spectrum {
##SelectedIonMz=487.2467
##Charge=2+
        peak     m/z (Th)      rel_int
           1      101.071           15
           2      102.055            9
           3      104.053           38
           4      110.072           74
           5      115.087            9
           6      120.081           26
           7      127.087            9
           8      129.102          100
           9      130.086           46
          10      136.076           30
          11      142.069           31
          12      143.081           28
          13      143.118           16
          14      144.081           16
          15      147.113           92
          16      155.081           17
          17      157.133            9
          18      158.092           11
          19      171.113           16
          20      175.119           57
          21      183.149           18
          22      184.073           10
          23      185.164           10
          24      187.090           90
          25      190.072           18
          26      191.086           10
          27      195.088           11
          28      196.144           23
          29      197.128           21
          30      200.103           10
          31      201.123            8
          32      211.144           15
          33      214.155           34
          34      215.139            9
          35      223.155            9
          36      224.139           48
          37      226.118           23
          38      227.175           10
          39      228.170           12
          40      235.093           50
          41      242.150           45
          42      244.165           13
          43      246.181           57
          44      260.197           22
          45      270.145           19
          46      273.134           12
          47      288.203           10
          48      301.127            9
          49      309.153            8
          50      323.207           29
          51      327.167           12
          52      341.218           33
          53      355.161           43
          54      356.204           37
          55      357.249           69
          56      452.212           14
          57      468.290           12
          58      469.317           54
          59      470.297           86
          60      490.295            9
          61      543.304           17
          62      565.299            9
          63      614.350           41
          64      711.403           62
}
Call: MMPGAEPLK
Assignment confidence: 0.98
Mods: none | Formula: C42H72N10O12S2 | Theoretical neutral mass: 972.4773 Da | Precursor error: +1.6 ppm | Matched intensity: 36% | Bond coverage: 5 of 8 | From protein: Fatty acid synthase subunit beta (cel-2, V5IMJ4) | Protein positions: 1383-1391 | Taxon: Neurospora crassa
Peak identities: y1-H2O (129.102), y1 (147.113), y3 (357.249), y7 (711.403), a2 (235.093), y1-NH3 (130.086), internal-PGAE (355.161), y6 (614.350), immonium M (104.053), y7^2 (356.204), internal-PGA (226.118), y2 (260.197), internal-PGAEP (452.212), internal-PGAEPL (565.299), immonium E (102.055)

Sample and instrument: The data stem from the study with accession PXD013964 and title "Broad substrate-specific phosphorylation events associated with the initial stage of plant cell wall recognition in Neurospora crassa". Sample from Neurospora crassa. The digest was prepared with trypsin. Which instrument? Q Exactive.